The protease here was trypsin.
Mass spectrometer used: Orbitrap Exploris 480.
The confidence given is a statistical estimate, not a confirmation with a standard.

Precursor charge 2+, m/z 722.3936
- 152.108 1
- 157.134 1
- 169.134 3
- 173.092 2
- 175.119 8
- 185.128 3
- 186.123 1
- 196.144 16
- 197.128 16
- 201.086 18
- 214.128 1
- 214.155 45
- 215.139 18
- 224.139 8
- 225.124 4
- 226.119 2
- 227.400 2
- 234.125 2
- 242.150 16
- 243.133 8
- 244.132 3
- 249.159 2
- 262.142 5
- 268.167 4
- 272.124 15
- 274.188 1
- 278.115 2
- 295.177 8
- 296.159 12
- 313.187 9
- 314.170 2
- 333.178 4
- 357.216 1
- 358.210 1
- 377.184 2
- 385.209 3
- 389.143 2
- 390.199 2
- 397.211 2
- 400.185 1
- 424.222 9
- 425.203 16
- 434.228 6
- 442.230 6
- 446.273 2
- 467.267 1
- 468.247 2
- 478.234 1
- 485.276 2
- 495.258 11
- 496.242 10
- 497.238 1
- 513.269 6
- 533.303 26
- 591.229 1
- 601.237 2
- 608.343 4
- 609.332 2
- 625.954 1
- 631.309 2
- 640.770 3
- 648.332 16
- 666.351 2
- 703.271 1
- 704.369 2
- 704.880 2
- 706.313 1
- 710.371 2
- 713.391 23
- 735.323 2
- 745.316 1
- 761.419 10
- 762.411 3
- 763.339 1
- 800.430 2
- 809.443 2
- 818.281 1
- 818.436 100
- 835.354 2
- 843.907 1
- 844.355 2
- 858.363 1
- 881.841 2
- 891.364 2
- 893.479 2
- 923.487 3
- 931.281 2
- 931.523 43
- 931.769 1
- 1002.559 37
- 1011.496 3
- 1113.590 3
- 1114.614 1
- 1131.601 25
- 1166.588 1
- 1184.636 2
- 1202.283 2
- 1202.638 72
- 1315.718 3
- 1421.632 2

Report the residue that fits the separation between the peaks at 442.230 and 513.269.
The residue mass of alanine (A) is 71.037, which matches the gap of 71.039.

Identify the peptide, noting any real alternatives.
1. QIAEAIGIDSATVR [99%]

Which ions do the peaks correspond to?
175.119 (y1); 274.188 (y2); 446.273 (y4); 533.303 (y5); 648.332 (y6); 761.419 (y7); 818.436 (y8); 931.523 (y9); 1002.559 (y10); 1131.601 (y11); 1202.638 (y12); 1315.718 (y13); 242.150 (b2); 313.187 (b3); 442.230 (b4); 513.269 (b5); 358.210 (y3-NH3); 631.309 (y6-NH3); 800.430 (y8-H2O); 1113.590 (y11-H2O); 1184.636 (y12-H2O); 224.139 (b2-H2O); 225.124 (b2-NH3); 295.177 (b3-H2O); 296.159 (b3-NH3); 424.222 (b4-H2O); 425.203 (b4-NH3); 495.258 (b5-H2O); 496.242 (b5-NH3); 608.343 (b6-H2O); 609.332 (b6-NH3); 666.351 (b7-NH3); 893.479 (b9-H2O); 214.155 (a2); 485.276 (a5); 713.391 (prec-H2O^2+); 157.134 (int IA-CO); 173.092 (int AT); 185.128 (int IA); 201.086 (int AE); 272.124 (int AEA); 314.170 (int IAE); 385.209 (int IAEA)

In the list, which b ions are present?
b2, b3, b4 and b5.

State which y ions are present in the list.
y1, y2, y4, y5, y6, y7, y8, y9, y10, y11, y12 and y13.

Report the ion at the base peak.
It is y8 at m/z 818.436: the last 8 residues (GIDSATVR), charge 1+.